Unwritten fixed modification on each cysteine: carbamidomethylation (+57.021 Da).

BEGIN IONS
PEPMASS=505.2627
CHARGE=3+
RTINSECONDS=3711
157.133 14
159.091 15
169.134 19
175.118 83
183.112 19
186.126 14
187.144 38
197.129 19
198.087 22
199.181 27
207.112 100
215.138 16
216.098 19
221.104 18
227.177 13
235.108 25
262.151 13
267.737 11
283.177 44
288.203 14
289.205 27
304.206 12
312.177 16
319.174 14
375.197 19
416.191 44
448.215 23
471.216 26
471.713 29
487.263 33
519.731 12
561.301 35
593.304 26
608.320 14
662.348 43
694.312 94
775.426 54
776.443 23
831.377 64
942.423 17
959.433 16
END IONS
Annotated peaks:
- 175.118: y1 +R
- 375.197: y3 +AE
- 694.312: y6 +GFD
- 831.377: y7 +H
- 416.191: y7 2+
- 959.433: y8 +Q
- 593.304: y10 2+ +IL
- 216.098: b3 +GGT
- 471.216: y8-H2O 2+
- 198.087: b3-H2O
- 187.144: internal-TI-CO
- 197.129: internal-TI-H2O
- 199.181: internal-II-CO
- 215.138: internal-TI
- 227.177: internal-II
Candidates, best first: {"GGTIILQHGFDAER": "99%"}
Mods: none | Monoisotopic mass: 1512.7685 Da | Precursor error: -1.5 ppm | Backbone bonds with an ion: 7 of 13 | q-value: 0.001 | Source protein: Acyl-CoA synthetase (Rmet_4949, Q1LDG5) | Location: 230-243 | Organism: Cupriavidus metallidurans | Neutral mass: 1512.766 Da | Order not fixed by the main ion series: G1-T3, G9-D11, A12-E13

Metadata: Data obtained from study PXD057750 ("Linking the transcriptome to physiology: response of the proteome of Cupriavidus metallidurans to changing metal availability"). The sample under study is from Cupriavidus metallidurans CH34. Conditions of this sample: medium: Tris-buffered mineral salt medium with sodium gluconate. Proteins were proteolysed with trypsin. Data were collected with HCD fragmentation on Orbitrap Exploris 480.